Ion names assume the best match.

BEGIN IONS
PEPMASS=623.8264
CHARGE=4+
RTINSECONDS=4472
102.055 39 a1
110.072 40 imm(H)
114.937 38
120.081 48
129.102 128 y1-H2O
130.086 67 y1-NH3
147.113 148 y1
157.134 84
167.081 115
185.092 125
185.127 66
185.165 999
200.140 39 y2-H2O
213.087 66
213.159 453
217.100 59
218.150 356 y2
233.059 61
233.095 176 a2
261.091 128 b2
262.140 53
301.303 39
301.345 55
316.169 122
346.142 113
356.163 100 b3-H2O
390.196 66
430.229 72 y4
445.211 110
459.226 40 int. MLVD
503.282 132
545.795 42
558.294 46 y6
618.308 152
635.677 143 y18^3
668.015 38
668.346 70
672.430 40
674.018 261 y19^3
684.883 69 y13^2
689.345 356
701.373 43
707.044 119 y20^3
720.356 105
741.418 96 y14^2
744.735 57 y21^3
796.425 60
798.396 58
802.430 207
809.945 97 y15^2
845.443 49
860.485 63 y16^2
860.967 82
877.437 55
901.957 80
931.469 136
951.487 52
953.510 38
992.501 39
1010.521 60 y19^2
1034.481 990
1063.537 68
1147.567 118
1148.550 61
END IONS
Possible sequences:
#1 EMLVDGQTHLVLIREEAGAPDAK: 0.99
Modified residues: none | Molecular formula: C107H178N30O36S | Error: +1.0 ppm | Explained intensity: 29% | Cleavages seen: 12 of 22 | Protein match: Arf-GAP with GTPase, ANK repeat and PH domain-containing protein 2 (Agap2, Q3UHD9) | Location: 439-461 | Protein's organism: Mus musculus | Neutral mass: 2491.276 Da | Stretches of unproven order: E1-M2, G6-Q7, V11-A17, G18-A19, P20-D21
Looks chimeric with: VLCELADLQDK (2+), giving b2 213.16, y2 262.14, b3 316.17, y3 390.20, b4 445.21, y4 503.28, y5 618.31, y6 689.35, y7 802.43, y8 931.47, y9 1034.48, y10 1147.57

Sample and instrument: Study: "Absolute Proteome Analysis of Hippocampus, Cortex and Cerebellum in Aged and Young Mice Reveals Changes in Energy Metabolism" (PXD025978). Sample from Mus musculus. Experimental condition: strain: C57BL/10J; extract: SDS lysate, MED FASP LysC and trypsin digest. Peptides were generated by digestion with trypsin. The fragmentation method was HCD, and the measurements were made on Q Exactive HF.